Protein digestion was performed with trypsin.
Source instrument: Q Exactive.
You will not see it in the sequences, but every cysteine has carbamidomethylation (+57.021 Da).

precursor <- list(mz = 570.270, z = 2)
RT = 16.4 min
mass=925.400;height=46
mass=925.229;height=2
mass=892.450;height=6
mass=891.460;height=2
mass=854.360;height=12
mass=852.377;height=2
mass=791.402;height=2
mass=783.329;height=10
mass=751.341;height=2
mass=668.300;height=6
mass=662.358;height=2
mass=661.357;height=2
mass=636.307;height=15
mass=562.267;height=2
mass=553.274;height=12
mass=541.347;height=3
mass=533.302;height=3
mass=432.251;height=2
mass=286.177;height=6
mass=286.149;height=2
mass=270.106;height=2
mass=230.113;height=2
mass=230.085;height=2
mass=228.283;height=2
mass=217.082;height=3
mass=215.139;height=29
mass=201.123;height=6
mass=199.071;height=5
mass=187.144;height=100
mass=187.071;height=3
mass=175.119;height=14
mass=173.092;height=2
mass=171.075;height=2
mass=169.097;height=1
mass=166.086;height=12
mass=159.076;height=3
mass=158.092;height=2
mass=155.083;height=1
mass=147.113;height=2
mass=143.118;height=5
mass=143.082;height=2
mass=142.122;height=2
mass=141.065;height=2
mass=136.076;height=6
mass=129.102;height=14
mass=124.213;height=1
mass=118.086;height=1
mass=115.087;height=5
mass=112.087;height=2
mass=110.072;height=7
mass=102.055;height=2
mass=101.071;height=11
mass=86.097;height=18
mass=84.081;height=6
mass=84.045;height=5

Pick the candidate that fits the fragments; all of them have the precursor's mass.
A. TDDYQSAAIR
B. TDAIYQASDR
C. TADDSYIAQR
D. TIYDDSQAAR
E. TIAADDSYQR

Answer: E
b and y ions that find a matching peak: 2 for A, 2 for B, 2 for C, 3 for D and 8 for E.

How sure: 99%
Labelled peaks:
| m/z | ion |
|---|---|
| 175.12 | y1 |
| 553.27 | y4 |
| 668.30 | y5 |
| 783.33 | y6 |
| 854.36 | y7 |
| 925.40 | y8 |
| 215.14 | b2 |
| 286.18 | b3 |
| 158.09 | y1-NH3 |
| 286.15 | y2-NH3 |
| 187.14 | a2 |
| 115.09 | internal AA-CO |
| 143.08 | internal AA |
| 159.08 | internal AD-CO |
| 187.07 | internal AD |
| 84.05 | immonium Q-NH3 |
| 86.10 | immonium L/I |
| 101.07 | immonium Q |
| 112.09 | immonium R-NH3 |
| 136.08 | immonium Y |